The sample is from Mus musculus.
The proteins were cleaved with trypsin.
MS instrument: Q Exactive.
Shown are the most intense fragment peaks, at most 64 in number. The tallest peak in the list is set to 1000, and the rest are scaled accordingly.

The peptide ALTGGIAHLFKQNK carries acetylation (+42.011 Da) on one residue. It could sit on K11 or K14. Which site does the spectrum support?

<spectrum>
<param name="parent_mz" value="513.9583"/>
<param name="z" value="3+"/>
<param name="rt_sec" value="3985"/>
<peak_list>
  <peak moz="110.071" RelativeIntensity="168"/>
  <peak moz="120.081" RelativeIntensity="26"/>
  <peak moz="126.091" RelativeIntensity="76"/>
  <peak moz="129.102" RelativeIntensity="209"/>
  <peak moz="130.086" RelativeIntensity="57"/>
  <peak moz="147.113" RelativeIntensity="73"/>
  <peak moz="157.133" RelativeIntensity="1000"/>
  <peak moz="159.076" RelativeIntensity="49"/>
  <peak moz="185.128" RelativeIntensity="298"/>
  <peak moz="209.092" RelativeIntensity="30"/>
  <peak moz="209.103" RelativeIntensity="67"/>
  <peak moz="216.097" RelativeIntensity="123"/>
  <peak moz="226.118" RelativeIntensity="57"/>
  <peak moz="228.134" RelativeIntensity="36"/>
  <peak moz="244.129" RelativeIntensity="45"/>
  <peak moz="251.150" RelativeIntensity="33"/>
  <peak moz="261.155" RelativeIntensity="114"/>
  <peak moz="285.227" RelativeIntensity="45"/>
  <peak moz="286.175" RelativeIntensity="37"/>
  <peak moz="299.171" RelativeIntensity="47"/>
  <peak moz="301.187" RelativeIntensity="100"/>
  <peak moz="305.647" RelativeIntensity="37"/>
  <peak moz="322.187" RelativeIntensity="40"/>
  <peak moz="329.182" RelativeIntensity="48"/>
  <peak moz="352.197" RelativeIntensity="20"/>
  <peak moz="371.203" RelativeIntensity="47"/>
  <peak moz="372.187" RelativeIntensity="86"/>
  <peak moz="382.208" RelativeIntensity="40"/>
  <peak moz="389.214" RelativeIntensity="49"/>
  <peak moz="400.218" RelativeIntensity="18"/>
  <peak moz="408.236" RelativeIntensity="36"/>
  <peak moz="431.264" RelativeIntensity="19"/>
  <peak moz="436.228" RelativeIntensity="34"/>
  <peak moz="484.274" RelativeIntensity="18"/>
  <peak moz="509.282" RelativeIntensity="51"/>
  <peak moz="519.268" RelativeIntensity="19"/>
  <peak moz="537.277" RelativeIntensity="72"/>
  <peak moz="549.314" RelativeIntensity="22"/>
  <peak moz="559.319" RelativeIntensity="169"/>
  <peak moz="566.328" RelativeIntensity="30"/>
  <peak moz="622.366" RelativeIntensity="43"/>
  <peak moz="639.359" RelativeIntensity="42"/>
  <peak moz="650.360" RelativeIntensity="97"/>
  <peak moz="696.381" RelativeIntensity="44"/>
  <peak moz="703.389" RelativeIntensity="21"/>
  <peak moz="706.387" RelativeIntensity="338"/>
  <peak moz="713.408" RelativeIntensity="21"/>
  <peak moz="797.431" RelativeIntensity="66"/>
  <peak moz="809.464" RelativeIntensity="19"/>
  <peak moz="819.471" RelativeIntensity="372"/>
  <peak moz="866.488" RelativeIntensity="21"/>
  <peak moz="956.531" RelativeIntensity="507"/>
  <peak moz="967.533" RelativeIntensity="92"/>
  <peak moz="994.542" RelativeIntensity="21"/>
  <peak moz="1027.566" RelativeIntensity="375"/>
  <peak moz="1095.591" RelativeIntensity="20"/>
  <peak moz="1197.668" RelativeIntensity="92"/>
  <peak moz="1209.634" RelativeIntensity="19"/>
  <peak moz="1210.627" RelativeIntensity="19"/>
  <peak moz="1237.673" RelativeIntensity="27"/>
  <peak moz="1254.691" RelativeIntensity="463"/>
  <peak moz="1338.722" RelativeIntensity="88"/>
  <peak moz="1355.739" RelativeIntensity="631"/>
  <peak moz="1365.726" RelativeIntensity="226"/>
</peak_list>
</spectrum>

The modification resides on K11; written in full, ALTGGIAHLFK[Acetyl]QNK. Modification at K11 explains y1 at 147.113, y2 at 261.155 and y3 at 389.214; modification at K14 does not.

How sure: 0.99
What each peak is: a2 at 157.13, y12 at 1355.74, y7 at 956.53, y11 at 1254.69, y8 at 1027.57, y6 at 819.47, y5 at 706.39, b2 at 185.13, y1-H2O at 129.10, y4 at 559.32, H immonium at 110.07, internal TGG at 216.10, y2 at 261.16, y10 at 1197.67, y12-NH3 at 1338.72, y3-NH3 at 372.19, K(ac)-NH3 immonium at 126.09, y1 at 147.11, internal AH at 209.10, y1-NH3 at 130.09, y3 at 389.21, internal TG at 159.08, internal LTGG at 329.18, internal K[Acetyl]Q at 299.17, y3-H2O at 371.20, y2-NH3 at 244.13, b5-H2O at 382.21, internal IAH at 322.19, b3 at 286.18, internal GGI at 228.13, internal HL at 251.15, b7-H2O at 566.33, y11-NH3 at 1237.67, F immonium at 120.08, b8-H2O at 703.39, b8-H2O²⁺ at 352.20, internal LFK[Acetyl] at 431.26, b5 at 400.22